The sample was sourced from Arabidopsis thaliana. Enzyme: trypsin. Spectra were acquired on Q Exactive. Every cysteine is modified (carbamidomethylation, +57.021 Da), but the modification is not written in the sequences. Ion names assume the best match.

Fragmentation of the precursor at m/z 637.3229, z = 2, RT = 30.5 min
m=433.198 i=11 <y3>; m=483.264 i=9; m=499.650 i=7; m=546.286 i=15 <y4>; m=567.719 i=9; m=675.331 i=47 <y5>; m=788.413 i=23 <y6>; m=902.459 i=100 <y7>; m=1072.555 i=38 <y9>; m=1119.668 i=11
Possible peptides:
  NSGINIEIEER	99%
Measured neutral mass: 1272.631 Da | Residues the ladder does not order: N1-S2, G3-I4, E9-R11